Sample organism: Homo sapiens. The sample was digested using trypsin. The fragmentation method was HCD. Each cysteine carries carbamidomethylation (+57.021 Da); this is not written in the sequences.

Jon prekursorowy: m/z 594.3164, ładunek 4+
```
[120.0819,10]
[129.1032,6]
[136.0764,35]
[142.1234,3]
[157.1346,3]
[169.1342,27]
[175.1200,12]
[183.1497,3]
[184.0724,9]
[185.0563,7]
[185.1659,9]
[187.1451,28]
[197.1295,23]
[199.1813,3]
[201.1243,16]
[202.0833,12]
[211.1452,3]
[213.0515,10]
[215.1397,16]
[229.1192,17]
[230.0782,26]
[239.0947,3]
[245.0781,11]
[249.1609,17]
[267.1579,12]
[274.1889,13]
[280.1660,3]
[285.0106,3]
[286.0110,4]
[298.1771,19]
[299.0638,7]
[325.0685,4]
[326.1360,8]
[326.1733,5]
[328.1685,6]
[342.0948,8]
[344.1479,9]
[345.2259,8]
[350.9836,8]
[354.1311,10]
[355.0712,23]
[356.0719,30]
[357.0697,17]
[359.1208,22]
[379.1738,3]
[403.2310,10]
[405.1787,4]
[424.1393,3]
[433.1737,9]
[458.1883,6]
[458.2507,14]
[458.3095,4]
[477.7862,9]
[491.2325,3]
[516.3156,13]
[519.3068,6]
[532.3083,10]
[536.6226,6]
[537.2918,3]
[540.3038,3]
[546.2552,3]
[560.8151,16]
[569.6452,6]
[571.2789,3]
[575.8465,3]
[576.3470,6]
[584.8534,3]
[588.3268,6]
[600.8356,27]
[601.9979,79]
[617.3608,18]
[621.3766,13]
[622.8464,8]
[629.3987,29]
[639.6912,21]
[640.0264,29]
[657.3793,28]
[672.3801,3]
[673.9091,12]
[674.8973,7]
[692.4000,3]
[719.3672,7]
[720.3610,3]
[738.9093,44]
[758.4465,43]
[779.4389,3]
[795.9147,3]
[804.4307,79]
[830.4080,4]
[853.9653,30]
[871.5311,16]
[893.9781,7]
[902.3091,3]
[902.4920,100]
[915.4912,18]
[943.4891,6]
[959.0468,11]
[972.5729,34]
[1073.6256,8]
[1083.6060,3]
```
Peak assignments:
ion	m/z
immonium Y	136.08
int PV-CO	169.13
y1	175.12
int LP-CO	183.15
int PV	197.13
int EV-CO	201.12
a2	202.08
int LP	211.15
b2-NH3	213.05
int EV	229.12
b2	230.08
int DE	245.08
int DEV-H2O	326.14
int PVM	328.17
b3-NH3	342.09
int DEV	344.15
y3	345.23
b3	359.12
b4	458.19
y4	458.31
int PVMY	491.23
y9 2+	532.31
y13 3+	536.62
y14 3+	569.65
b5	571.28
y10 2+	600.84
y15 3+	602.00
y5	621.38
y16 3+	639.69
y16 3+ iso1	640.03
y11 2+	657.38
y12 2+	738.91
y7	779.44
y13-NH3 2+	795.91
y13 2+	804.43
y14 2+	853.97
y15-NH3 2+	893.98
y15 2+	902.49
Call: NDEVLPVMYIHRQSAYLLGR
Confidence: 99%
Modified residues: none
Monoisotopic mass: 2373.2263 Da
Matched intensity: 55%
Protein: Smad nuclear-interacting protein 1 (SNIP1, Q8TAD8)
Protein's organism: Homo sapiens
Order not fixed by the main ion series: N1-D2, R12-Q13, S14-A15, L18-G19